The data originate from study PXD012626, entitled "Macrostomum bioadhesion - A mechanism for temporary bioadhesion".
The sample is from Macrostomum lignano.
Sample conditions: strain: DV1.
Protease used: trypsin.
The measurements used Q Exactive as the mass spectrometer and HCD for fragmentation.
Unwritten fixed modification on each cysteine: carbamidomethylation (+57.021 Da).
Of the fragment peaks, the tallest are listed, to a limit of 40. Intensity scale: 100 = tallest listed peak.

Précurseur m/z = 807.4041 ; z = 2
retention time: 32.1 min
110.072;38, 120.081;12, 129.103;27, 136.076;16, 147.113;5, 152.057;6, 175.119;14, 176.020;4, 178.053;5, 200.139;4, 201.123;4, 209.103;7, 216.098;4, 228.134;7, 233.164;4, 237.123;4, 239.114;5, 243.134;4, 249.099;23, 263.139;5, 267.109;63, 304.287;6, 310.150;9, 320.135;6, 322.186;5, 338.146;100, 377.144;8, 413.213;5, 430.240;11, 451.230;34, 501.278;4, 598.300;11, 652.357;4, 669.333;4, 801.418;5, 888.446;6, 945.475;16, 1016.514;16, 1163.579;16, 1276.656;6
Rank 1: [Acetyl]-SHALFAGSGGSVAPASR
Estimated probability: 0.99
Mods: acetylation on the N-terminus
Backbone bonds with an ion: 10 of 16
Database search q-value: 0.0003
Stretches of unproven order: S1-H2, G9-V12, P14-S16
What each peak is: 110.07 = immonium H; 120.08 = immonium F; 175.12 = y1; 209.10 = internal HA; 216.10 = internal AGS; 239.11 = a2; 249.10 = b2-H2O; 267.11 = b2; 310.15 = a3; 320.14 = b3-H2O; 322.19 = internal HAL; 338.15 = b3; 413.21 = y4-NH3; 430.24 = y4; 451.23 = b4; 501.28 = y5; 598.30 = b5; 669.33 = b6; 801.42 = y9; 888.45 = y10; 945.48 = y11; 1016.51 = y12; 1163.58 = y13; 1276.66 = y14